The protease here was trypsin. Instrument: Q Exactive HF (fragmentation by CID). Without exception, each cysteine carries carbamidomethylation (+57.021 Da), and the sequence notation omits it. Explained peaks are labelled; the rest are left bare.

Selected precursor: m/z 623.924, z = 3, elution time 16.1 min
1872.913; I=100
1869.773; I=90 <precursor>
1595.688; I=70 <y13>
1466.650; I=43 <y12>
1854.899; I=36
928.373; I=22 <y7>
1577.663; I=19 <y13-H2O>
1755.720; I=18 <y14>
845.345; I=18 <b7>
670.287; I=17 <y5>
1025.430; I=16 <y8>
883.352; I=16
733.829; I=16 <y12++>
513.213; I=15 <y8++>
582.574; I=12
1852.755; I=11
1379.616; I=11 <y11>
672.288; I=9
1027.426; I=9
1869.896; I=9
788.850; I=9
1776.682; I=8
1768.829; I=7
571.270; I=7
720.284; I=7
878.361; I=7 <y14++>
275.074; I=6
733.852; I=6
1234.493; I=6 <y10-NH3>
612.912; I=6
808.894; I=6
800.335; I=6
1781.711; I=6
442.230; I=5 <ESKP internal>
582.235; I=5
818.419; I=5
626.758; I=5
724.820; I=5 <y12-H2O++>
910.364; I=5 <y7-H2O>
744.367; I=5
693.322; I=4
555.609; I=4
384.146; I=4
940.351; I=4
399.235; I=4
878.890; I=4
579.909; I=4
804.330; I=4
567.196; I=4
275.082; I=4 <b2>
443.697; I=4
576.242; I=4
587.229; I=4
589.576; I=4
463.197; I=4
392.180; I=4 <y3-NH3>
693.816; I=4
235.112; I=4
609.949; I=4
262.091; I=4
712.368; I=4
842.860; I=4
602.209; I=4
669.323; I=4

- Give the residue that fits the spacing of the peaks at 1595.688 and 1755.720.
  The residue matching the gap of 160.032 is cysteine (C) with carbamidomethylation, residue mass 160.031.

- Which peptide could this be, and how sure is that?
  1) NCESKPEPEETCFDK | near certain, 99%

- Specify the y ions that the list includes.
  y5, y7, y8, y11, y12, y13 and y14.

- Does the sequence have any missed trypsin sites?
  No.

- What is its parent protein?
  Fibronectin (Fn1, P11276), residues 87 to 101.